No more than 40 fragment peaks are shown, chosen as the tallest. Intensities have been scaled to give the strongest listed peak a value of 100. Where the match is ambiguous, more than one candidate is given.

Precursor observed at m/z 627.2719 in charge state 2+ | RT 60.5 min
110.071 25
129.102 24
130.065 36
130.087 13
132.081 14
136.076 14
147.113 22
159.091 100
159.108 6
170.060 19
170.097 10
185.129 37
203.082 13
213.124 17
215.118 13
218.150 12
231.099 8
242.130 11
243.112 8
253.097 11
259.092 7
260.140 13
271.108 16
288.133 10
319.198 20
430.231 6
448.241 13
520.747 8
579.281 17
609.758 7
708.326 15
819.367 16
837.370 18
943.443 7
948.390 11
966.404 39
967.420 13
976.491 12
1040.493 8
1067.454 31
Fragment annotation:
129.102	y1-H2O
130.087	y1-NH3
147.113	y1
159.091	imm(W)
218.150	y2
231.099	internal-TE
259.092	internal-EE
260.140	a2
288.133	b2
319.198	y3
430.231	y4-H2O
448.241	y4
579.281	y5
708.326	y6
819.367	y7-H2O
837.370	y7
948.390	y8-H2O
966.404	y8
1067.454	y9
Call: WTEEEMETAK (0.99)
Modifications: none
Formula: C53H80N12O21S
Precursor error: +0.9 ppm
Bonds covered: 9 of 9
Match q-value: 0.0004
Neutral mass: 1252.529 Da

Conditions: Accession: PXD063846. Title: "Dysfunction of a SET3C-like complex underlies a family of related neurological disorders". Sample origin: Mus musculus. Conditions of this sample: strain: Flp-In T-REx 293; material: cells; genotype: TBLR1 knockout; treatment: bait: wild-type TBLR1-mCherry. Digest: trypsin. Fragmentation was done with HCD.